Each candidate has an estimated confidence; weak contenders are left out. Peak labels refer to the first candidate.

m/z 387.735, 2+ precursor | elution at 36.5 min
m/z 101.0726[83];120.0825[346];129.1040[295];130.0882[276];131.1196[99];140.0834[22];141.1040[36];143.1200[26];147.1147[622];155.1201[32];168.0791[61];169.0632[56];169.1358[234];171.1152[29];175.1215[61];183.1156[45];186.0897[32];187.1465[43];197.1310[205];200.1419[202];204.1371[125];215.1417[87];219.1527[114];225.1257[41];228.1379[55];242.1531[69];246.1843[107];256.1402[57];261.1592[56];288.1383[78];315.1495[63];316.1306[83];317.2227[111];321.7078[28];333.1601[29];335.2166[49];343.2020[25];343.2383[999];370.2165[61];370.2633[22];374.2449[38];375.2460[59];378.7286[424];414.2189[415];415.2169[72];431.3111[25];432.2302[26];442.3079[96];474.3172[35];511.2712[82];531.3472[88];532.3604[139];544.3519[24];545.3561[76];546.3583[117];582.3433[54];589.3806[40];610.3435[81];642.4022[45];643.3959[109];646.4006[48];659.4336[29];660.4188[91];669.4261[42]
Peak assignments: y1 +K (147.1147), y2 +V (246.1843), y3 +P (343.2383), y4 +V (442.3079), y5 +F (589.3806), y6 +G (646.4006), b2 +QG (186.0897), b3 +F (333.1601), b4 +V (432.2302), y1-18 (129.1040), y1-17 (130.0882), b2-18 (168.0791), b2-17 (169.0632), b3-18 (315.1495), b3-17 (316.1306), b4-18 (414.2189), b5-18 (511.2712), b6-18 (610.3435), a1 (101.0726), prec-18^2 (378.7286), int. VP-28 (169.1358), int. VP (197.1310), Imm-F (120.0825)
Match: QGFVPVK
Estimated probability: 99%
Could also be: none
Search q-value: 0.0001; Observed mass: 773.455 Da; Order taken from the database: none

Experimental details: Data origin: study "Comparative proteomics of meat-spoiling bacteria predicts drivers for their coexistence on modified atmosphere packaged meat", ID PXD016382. The protease here was trypsin. These are HCD spectra acquired on Q Exactive HF-X.